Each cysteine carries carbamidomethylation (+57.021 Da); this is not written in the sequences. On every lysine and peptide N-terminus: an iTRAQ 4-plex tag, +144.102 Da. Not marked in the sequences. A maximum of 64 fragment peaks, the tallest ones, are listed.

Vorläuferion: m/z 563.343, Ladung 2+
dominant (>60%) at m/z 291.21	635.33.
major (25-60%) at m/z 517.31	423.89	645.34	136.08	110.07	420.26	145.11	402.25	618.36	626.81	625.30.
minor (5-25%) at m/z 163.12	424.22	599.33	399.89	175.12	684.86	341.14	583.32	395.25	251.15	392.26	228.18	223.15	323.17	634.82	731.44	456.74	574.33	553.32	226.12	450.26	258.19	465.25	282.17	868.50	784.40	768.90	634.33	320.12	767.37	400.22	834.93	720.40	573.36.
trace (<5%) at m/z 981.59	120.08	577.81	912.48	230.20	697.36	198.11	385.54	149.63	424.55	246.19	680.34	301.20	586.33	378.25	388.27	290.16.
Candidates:
- LHITPEK - high, 90%
Mods: only the fixed ones
Elemental formula: C46[13C]6H88N12[15N]2O13
Theoretical neutral mass: 1124.6797 Da
Matched intensity: 36%
Bond coverage: 6 of 6
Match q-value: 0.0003
From protein: Phosphatidylinositol-3-phosphatase SAC1 (Sacm1l, Q9EP69)
Taxon: Mus musculus
Neutral mass: 1124.671 Da
Residues the ladder does not order: none
Matched peaks:
291.21: y1
420.26: y2
517.31: y3
618.36: y4
731.44: y5
868.50: y6
258.19: b1
395.25: b2
402.25: y2-H2O
230.20: a1
110.07: imm(H)
145.11: whole tag

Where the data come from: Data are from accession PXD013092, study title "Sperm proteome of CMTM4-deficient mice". Sampled organism(s): Mus musculus. The sample: material: sperm; itraq mix: Cmtm4 knockout and wild type. Proteins were proteolysed with trypsin. Analysis was carried out on Q Exactive.